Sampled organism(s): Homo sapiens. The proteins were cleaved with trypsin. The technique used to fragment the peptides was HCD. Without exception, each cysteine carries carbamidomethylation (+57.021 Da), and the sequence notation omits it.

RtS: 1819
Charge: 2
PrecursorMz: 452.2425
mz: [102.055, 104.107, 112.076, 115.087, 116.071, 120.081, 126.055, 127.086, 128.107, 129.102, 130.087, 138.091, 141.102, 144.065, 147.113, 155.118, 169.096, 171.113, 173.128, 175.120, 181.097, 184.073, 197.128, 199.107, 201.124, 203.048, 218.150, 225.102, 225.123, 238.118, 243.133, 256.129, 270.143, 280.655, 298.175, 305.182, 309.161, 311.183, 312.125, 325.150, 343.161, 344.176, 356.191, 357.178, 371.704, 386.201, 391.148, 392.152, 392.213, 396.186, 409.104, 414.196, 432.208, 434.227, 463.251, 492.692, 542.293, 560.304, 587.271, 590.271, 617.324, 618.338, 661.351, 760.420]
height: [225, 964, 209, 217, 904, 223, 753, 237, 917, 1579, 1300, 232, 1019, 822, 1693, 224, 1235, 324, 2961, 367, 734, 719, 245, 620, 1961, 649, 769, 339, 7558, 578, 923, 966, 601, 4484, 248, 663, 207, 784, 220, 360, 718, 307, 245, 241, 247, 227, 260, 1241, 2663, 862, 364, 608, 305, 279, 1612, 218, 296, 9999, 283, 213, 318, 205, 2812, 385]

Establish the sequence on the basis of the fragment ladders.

The neutral mass of the precursor (m/z 452.2425, 2+) is 902.470 Da.

From a start of water plus a proton (19.018), the y ions read from the C-terminal end:
y1 147.113: +128.095 = K
y2 218.150: +71.037 = A
y3 305.182: +87.032 = S
y4 392.213: +87.031 = S
y5 463.251: +71.038 = A
y6 560.304: +97.053 = P
y7 661.351: +101.047 = T
y8 760.420: +99.069 = V
MH+ minus the last y ion: 143.06 = T with the terminal +42.01

b ions, from the N-terminus, starting at a proton (1.007):
b1 144.065: +143.058 = T with the terminal +42.01
b2 243.133: +99.068 = V

For the matched peptide, [+42.0106]-TVTPASSAK, the calculated mass is 902.471 Da.

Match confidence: confident, 99%
Assigned peaks: {"147.113": "y1 +K", "218.150": "y2 +A", "305.182": "y3 +S", "392.213": "y4 +S", "463.251": "y5 +A", "560.304": "y6 +P", "280.655": "y6++", "661.351": "y7 +T", "760.420": "y8 +V", "144.065": "b1 +[+42.0106]-T", "243.133": "b2 +V", "129.102": "y1-H2O", "130.087": "y1-NH3", "201.124": "y2-NH3", "542.293": "y6-H2O", "371.704": "y8-H2O++", "225.123": "b2-H2O", "116.071": "a1", "141.102": "internal PA-CO", "169.096": "internal PA", "171.113": "internal TP-CO", "181.097": "internal TP-H2O", "199.107": "internal TP", "238.118": "internal PAS-H2O", "256.129": "internal PAS", "270.143": "internal TPA", "298.175": "internal VTP", "343.161": "internal PASS", "357.178": "internal TPAS", "414.196": "internal PASSA"}